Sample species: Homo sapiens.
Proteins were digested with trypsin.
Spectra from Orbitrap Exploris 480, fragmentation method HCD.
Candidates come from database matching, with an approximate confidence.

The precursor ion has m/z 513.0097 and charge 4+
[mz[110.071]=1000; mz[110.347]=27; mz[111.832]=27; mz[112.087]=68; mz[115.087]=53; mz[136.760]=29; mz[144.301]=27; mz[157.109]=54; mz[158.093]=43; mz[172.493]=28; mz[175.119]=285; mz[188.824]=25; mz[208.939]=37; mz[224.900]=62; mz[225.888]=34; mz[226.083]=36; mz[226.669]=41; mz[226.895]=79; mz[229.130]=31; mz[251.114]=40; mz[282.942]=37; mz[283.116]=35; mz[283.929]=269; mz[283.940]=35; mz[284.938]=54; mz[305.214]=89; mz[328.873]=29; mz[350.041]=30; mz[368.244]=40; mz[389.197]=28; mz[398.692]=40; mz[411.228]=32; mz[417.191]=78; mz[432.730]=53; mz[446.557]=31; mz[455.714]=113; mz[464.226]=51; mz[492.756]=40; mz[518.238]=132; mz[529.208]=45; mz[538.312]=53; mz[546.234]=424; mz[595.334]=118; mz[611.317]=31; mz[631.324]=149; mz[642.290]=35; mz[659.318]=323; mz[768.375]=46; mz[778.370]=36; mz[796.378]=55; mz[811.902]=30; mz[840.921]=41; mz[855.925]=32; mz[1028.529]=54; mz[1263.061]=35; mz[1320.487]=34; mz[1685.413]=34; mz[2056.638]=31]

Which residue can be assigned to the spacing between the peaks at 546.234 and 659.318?
Here the gap is 113.084, a match for leucine or isoleucine (L/I) with its residue mass of 113.084.

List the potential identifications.
* RMEELHNQEM(ox)QK(tmtpro)R (near certain)

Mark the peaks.
175.12 = y1; 368.24 = y3(2+); 417.19 = b3; 546.23 = b4; 659.32 = b5; 796.38 = b6; 398.69 = b6(2+); 455.71 = b7(2+); 157.11 = y1-H2O; 158.09 = y1-NH3; 529.21 = b4-NH3; 642.29 = b5-NH3; 778.37 = b6-H2O; 389.20 = a3; 518.24 = a4; 631.32 = a5; 110.07 = imm H; 112.09 = imm R-NH3; 305.21 = whole tag

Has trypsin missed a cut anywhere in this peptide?
2, C-terminal to R1 and K12.

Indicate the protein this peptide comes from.
Splicing factor, proline- and glutamine-rich (SFPQ, P23246), residues 548 to 560.

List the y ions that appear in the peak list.
y1 and y3.

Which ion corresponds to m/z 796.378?
Ion: b6. m/z: 796.378. Corresponds to the first 6 residues (RMEELH), charge 1+.